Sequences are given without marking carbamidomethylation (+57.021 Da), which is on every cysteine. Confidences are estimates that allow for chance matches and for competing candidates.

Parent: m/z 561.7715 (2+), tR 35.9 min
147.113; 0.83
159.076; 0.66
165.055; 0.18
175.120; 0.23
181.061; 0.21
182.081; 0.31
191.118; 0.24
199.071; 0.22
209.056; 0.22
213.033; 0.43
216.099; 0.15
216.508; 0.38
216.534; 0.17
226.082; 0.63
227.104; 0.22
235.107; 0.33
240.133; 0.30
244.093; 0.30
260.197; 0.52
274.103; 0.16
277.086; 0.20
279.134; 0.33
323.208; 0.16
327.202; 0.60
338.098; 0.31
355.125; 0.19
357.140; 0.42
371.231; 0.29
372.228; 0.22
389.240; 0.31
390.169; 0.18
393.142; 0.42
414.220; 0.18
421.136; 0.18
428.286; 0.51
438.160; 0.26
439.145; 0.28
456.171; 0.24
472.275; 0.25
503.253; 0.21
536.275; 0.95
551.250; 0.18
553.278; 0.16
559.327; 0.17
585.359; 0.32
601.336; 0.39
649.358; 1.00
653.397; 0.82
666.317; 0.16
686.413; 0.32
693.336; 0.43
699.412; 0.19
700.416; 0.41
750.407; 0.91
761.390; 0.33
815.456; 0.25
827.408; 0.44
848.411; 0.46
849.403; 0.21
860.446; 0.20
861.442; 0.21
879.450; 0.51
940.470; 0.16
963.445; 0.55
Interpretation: ENETLM[Oxidation]ELK
ID confidence: firm, 99%
PTMs: oxidation on M6
Molecular formula: C46H79N11O19S
Calculated monoisotopic mass: 1121.5274 Da
Precursor mass error: +0.9 ppm
Observed mass: 1121.528 Da
Labelled peaks: 147.113 y1, 260.197 y2, 389.240 y3, 536.275 y4, 649.358 y5, 750.407 y6, 879.450 y7, 244.093 b2, 371.231 y3-H2O, 472.275 y4-CH4SO, 585.359 y5-CH4SO, 686.413 y6-CH4SO, 815.456 y7-CH4SO, 861.442 y7-H2O, 226.082 b2-H2O, 355.125 b3-H2O, 456.171 b4-H2O, 216.099 a2, 390.169 int LM[Oxidation]E, 503.253 int LM[Oxidation]EL

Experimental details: The sample is from Bos taurus. Recorded for this sample: material: testes parenchyma. Digest: trypsin. Tandem mass spectra were obtained on Q Exactive by means of HCD fragmentation.